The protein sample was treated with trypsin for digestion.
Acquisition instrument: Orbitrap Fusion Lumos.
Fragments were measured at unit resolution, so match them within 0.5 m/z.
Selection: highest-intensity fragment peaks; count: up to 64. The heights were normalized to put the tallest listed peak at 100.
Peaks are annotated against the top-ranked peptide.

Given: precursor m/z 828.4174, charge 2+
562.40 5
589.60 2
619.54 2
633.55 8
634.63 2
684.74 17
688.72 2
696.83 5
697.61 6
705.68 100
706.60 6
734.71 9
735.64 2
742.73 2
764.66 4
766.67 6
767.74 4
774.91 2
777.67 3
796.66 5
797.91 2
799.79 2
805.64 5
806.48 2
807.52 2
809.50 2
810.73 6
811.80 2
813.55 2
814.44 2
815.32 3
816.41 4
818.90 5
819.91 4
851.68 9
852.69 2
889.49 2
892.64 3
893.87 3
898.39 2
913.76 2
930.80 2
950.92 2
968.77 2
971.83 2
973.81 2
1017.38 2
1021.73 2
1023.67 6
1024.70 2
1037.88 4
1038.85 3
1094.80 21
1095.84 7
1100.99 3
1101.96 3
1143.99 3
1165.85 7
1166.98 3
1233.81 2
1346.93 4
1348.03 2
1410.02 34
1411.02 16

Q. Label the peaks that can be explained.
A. 562.40: b5 | 633.55: y5 | 634.63: y5 isotope | 705.68: y12^2+ | 764.66: y6 | 805.64: b7 | 806.48: b7 isotope | 851.68: y7 | 852.69: y7 isotope | 892.64: b8 | 1023.67: b9 | 1024.70: b9 isotope | 1037.88: y8 | 1038.85: y8 isotope | 1094.80: y9 | 1095.84: y9 isotope | 1165.85: y10 | 1166.98: y10 isotope | 1233.81: b11 | 1346.93: b12 | 1348.03: b12 isotope | 1410.02: y12 | 1411.02: y12 isotope

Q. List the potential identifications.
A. M(ox)VPFAGWSMPLLYK
Estimated confidence: 0.99

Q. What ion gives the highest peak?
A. The peak at m/z 705.68 is y12^2+: the last 12 residues (PFAGWSMPLLYK), charge 2+.

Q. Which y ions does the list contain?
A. y5, y6, y7, y8, y9, y10 and y12.

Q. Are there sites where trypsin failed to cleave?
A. There are none.

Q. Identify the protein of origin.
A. Aminomethyltransferase (SELMODRAFT_162066, D8T8R4), residues 53 to 66 (shared; other genes: 1).